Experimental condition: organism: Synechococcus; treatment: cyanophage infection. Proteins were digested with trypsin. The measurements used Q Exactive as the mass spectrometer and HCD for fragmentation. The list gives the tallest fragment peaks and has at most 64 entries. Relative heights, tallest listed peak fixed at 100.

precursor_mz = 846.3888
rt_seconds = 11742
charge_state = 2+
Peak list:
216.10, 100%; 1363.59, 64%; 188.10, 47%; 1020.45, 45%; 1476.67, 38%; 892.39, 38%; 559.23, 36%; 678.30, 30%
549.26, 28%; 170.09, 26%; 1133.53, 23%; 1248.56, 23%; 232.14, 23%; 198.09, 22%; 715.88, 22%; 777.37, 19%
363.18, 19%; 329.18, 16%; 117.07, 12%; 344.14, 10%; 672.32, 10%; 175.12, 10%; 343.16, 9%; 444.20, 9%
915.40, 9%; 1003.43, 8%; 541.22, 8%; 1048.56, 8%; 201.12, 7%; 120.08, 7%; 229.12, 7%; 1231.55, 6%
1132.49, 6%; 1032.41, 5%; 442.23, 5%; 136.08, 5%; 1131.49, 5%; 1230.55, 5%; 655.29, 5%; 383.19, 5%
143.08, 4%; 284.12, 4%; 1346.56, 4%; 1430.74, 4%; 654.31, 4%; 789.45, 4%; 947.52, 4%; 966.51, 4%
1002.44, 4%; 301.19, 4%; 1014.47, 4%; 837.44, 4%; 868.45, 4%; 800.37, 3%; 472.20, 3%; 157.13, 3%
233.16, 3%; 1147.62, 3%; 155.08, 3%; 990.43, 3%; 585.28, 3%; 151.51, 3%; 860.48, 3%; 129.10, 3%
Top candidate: [Carbamidomethyl]-SAIDDLQDVEWMGR 0.70
Observed mass: 1690.763 Da
Matched peaks: 117.07 -> a1; 175.12 -> y1; 188.10 -> a2; 198.09 -> b2-18; 201.12 -> internal ID-28; 216.10 -> b2; 229.12 -> internal ID; 232.14 -> y2; 301.19 -> a3; 329.18 -> b3; 343.16 -> internal QDV; 344.14 -> internal IDD; 363.18 -> y3; 444.20 -> b4; 472.20 -> internal DDLQ; 541.22 -> b5-18; 549.26 -> y4; 559.23 -> b5; 654.31 -> b6-18; 672.32 -> b6; 678.30 -> y5; 777.37 -> y6; 800.37 -> b7; 892.39 -> y7; 915.40 -> b8; 1002.44 -> y8-18; 1003.43 -> y8-17; 1014.47 -> b9; 1020.45 -> y8; 1133.53 -> y9; 1230.55 -> y10-18; 1231.55 -> y10-18 13C; 1248.56 -> y10; 1346.56 -> y11-17; 1363.59 -> y11; 1476.67 -> y12